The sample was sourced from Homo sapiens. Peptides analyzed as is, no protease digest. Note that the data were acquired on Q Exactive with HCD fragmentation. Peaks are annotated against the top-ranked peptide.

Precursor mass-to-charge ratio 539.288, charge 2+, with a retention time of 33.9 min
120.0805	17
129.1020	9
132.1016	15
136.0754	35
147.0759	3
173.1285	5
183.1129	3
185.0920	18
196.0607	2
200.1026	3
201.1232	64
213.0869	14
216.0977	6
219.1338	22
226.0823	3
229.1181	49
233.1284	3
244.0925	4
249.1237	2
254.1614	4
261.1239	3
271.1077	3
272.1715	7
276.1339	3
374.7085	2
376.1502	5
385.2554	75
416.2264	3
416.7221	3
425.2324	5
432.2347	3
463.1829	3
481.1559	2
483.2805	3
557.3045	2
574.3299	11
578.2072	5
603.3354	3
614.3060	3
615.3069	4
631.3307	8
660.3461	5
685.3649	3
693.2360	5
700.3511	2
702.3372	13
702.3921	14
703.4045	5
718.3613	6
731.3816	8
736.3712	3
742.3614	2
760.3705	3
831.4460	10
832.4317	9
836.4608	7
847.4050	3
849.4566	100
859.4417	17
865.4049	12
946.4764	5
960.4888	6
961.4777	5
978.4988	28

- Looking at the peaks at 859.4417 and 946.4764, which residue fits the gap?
  With a residue mass of 87.0320, serine (S) matches the gap of 87.0347.

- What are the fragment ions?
  132.10: y(1) +L, 219.13: y(2) +S, 574.33: y(5) +RAQ, 702.39: y(6) +Q, 849.46: y(7) +F, 425.23: y(7)^2, 978.50: y(8) +E, 229.12: b(2) +VE, 660.35: b(5) +FQR, 731.38: b(6) +A, 859.44: b(7) +Q, 946.48: b(8) +S, 557.30: y(5)-NH3, 685.36: y(6)-NH3, 831.45: y(7)-H2O, 832.43: y(7)-NH3, 416.23: y(7)-H2O^2, 416.72: y(7)-NH3^2, 960.49: y(8)-H2O, 961.48: y(8)-NH3, 201.12: a(2), 200.10: int(AQ), 216.10: int(QS), 276.13: int(FQ), 432.23: int(FQR), 120.08: F immonium

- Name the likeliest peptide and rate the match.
  VEFQRAQSL
Confidence: 99%
Another precursor seems to contribute: DPYSDDPRL (2+, m/z 539.25): 213.09: b(2), 376.15: b(3), 385.26: y(3), 463.18: b(4), 578.21: b(5), 615.31: y(5), 693.24: b(6), 702.34: y(6), 865.40: y(7)